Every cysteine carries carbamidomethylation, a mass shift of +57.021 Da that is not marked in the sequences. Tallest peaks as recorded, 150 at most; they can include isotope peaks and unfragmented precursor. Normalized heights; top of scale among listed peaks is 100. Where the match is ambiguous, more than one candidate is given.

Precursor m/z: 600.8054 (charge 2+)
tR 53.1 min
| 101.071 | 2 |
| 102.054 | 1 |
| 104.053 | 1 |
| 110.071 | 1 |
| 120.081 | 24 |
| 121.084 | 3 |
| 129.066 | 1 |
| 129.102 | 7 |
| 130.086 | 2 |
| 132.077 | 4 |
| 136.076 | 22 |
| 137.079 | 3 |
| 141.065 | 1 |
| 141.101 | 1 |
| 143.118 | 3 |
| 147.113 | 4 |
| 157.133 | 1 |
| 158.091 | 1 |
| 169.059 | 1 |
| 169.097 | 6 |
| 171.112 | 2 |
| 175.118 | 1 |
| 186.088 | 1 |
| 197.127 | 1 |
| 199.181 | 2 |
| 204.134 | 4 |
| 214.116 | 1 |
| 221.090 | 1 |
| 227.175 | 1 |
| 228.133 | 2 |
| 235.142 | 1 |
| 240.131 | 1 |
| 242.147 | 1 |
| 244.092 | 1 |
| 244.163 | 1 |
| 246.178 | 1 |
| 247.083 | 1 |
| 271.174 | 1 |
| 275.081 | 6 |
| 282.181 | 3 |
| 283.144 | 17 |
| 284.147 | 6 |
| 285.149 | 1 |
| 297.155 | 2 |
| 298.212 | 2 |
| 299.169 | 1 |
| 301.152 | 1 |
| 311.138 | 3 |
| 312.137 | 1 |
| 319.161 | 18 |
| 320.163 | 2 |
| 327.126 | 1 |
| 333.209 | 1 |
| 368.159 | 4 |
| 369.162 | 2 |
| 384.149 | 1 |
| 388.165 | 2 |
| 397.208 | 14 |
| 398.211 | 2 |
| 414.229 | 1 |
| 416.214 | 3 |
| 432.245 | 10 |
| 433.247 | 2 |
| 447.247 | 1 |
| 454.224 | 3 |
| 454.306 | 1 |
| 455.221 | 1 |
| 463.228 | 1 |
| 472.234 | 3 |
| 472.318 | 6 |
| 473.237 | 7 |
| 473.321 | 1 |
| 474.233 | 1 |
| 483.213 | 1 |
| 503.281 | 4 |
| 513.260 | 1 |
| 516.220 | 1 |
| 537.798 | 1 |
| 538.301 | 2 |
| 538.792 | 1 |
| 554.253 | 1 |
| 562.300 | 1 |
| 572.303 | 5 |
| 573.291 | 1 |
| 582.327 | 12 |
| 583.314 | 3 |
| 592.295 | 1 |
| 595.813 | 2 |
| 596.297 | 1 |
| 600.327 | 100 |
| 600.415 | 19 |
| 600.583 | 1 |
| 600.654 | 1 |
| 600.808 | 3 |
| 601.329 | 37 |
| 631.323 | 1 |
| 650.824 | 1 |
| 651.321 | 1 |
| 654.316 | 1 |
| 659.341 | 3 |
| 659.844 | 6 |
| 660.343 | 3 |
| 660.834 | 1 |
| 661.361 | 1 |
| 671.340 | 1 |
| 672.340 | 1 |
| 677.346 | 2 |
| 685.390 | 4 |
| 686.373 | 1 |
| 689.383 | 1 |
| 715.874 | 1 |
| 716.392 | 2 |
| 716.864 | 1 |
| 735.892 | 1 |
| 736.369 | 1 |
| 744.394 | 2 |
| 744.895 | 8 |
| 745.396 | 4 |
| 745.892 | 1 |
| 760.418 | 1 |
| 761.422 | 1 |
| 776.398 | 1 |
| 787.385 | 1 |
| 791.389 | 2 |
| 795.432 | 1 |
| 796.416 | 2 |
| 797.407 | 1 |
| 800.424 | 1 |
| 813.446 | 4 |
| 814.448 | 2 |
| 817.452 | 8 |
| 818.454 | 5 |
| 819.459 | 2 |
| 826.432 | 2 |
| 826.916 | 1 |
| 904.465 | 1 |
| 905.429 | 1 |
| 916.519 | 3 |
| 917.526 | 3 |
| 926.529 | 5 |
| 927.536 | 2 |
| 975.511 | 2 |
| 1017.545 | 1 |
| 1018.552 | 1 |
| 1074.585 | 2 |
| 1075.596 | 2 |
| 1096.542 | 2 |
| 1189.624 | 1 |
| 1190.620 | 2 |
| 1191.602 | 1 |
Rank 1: NCLQIVGPGDK
Posterior probability: 99%
Mods: only the fixed ones
Molecular formula: C50H85N15O17S
Calculated monoisotopic mass: 1199.5969 Da
Precursor mass error: -0.5 ppm
Explained intensity: 16%
Bonds covered: 8 of 10
Order not shown by the fragments: N1-C2, G9-D10
Assigned peaks:
101.071  immonium Q
129.102  y1-H2O
130.086  y1-NH3
147.113  y1
247.083  a2
275.081  b2
301.152  y3-H2O
319.161  y3
320.163  y3 isotope
388.165  b3
416.214  y4
455.221  y5-H2O
473.237  y5
516.220  b4
572.303  y6
592.295  parent-NH3^2+
600.808  parent^2+
685.390  y7
795.432  y8-H2O
796.416  y8-NH3
813.446  y8
814.448  y8 isotope
926.529  y9
927.536  y9 isotope
Looks chimeric with: FYGLGADGTVGANKNSVK (3+, m/z 599.98): b2 311.138, b3 368.159, y8 817.452, y9 916.519, y11 1074.585, y12 1189.624

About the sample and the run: Proteins were digested with trypsin. The instrument in this experiment was Orbitrap Exploris 480; ions were fragmented by HCD.